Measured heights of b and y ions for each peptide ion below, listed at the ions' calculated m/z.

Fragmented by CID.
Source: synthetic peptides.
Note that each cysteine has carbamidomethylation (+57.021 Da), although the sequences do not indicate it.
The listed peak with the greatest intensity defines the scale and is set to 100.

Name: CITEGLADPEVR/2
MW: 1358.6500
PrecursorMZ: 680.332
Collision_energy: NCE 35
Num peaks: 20
274.12 21 b2
375.17 8 b3
400.22 2 y7^2+
403.23 2 y3
493.25 2 y9^2+
500.28 100 y4
504.21 21 b4
543.77 11 y10^2+
561.23 9 b5
600.32 5 y11^2+
615.31 54 y5
674.32 4 b6
686.35 35 y6
745.35 27 b7
799.43 16 y7
856.45 49 y8
860.38 53 b8
985.49 18 y9
1086.48 53 b10
1185.55 7 b11

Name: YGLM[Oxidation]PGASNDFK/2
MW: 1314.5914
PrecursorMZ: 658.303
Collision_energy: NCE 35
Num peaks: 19
221.09 2 b2
294.18 7 y2
334.18 9 b3
481.21 40 b4
491.72 10 y9^2+
523.25 1 y4
548.26 3 y10^2+
576.77 1 y11^2+
578.26 1 b5
610.28 6 y5
635.29 2 b6
681.32 2 y6
706.32 4 b7
738.34 3 y7
835.39 100 y8
982.43 10 y9
1022.42 16 b10
1152.54 1 y11
1169.49 2 b11

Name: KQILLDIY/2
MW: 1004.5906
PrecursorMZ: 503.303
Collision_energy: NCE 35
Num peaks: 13
182.08 28 y1
295.17 7 y2
356.22 2 b6^2+
370.24 6 b3
410.19 22 y3
412.77 20 b7^2+
483.33 14 b4
523.28 6 y4
596.41 45 b5
636.36 7 y5
711.44 24 b6
749.44 2 y6
824.52 100 b7

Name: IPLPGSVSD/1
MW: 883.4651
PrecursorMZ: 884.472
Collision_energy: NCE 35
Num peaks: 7
478.30 1 b5
561.25 100 y6
565.33 2 b6
664.40 18 b7
674.34 15 y7
751.43 7 b8
771.39 11 y8

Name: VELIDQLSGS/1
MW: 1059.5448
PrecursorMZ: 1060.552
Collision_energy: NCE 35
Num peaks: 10
342.20 1 b3
455.29 3 b4
491.25 4 y5
570.31 7 b5
606.27 4 y6
698.37 28 b6
719.36 9 y7
811.46 100 b7
898.49 68 b8
955.51 54 b9

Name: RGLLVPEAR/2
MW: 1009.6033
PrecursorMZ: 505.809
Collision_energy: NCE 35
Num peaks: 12
175.12 6 y1
246.16 66 y2
440.30 2 b4
472.25 3 y4
539.37 12 b5
571.32 2 y5
636.42 1 b6
684.40 1 y6
765.46 100 b7
797.49 1 y7
836.50 7 b8
854.51 8 y8

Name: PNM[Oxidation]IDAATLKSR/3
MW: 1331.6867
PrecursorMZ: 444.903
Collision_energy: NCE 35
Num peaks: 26
175.12 10 y1
212.10 12 b2
252.17 5 y4^2+
262.15 12 y2
302.69 19 y5^2+
338.21 6 y6^2+
359.14 12 b3
373.73 100 y7^2+
390.25 31 y3
431.24 21 y8^2+
472.22 7 b4
487.79 21 y9^2+
503.33 35 y4
536.28 2 b10^2+
561.30 79 y10^2+
579.79 4 b11^2+
587.25 36 b5
604.38 17 y5
618.32 57 y11^2+
658.29 12 b6
675.41 6 y6
729.32 6 b7
746.45 5 y7
830.37 2 b8
861.48 4 y8
974.56 1 y9

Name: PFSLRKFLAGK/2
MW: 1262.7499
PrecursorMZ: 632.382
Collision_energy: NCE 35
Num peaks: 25
204.13 20 y2
245.13 23 b2
275.17 40 y3
332.16 13 b3
388.26 27 y4
438.76 10 b7^2+
445.24 7 b4
466.81 7 y8^2+
495.30 50 b8^2+
510.32 37 y9^2+
530.82 93 b9^2+
535.32 43 y5
559.33 80 b10^2+
583.86 70 y10^2+
601.35 70 b5
663.42 20 y6
729.44 57 b6
819.52 17 y7
876.51 57 b7
932.60 13 y8
989.59 100 b8
1019.64 63 y9
1060.63 97 b9
1117.65 50 b10
1166.70 10 y10

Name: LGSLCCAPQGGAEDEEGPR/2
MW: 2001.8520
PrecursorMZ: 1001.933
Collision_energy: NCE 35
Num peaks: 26
329.19 3 y3
458.24 3 y4
587.28 6 y5
702.31 6 y6
762.33 8 b7
816.82 7 y15^2+
831.35 7 y7
873.36 4 y16^2+
902.39 4 y8
916.88 2 y17^2+
945.39 1 y18^2+
959.41 8 y9
987.44 4 b9
1016.43 18 y10
1044.46 2 b10
1101.48 2 b11
1144.49 3 y11
1172.52 3 b12
1241.54 100 y12
1301.56 3 b13
1312.58 18 y13
1416.59 5 b14
1472.61 11 y14
1545.63 2 b15
1632.64 5 y15
1674.67 4 b16

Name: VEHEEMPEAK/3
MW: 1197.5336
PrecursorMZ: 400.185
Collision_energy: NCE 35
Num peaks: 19
147.11 2 y1
218.15 27 y2
222.63 33 y4^2+
229.12 2 b2
288.15 3 y5^2+
312.63 9 b5^2+
347.19 3 y3
366.18 4 b3
378.16 27 b6^2+
426.68 8 b7^2+
444.25 100 y4
485.72 11 y8^2+
491.20 14 b8^2+
495.22 2 b4
526.72 2 b9^2+
550.24 31 y9^2+
575.29 6 y5
624.26 25 b5
755.30 20 b6

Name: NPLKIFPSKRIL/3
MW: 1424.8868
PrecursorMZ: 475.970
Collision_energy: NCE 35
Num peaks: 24
212.10 8 b2
227.14 5 b4^2+
265.19 5 y4^2+
325.19 14 b3
357.22 73 b6^2+
401.29 41 y3
405.75 41 b7^2+
430.77 100 y7^2+
449.26 11 b8^2+
453.28 8 b4
487.31 68 y8^2+
513.31 5 b9^2+
529.38 19 y4
551.36 100 y9^2+
566.37 32 b5
591.36 11 b10^2+
607.90 76 y10^2+
616.41 22 y5
647.90 3 b11^2+
656.43 46 y11^2+
713.43 54 b6
860.54 5 y7
897.52 3 b8
973.62 3 y8

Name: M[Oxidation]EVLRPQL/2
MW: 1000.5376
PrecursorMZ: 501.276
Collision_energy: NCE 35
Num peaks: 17
257.16 10 y4^2+
260.16 4 y2
277.09 30 b2
313.70 2 y5^2+
357.21 38 y3
371.70 2 b6^2+
376.15 72 b3
427.76 8 y7^2+
435.73 100 b7^2+
489.24 17 b4
513.31 38 y4
626.40 98 y5
645.34 37 b5
725.47 55 y6
742.39 3 b6
854.51 7 y7
870.45 10 b7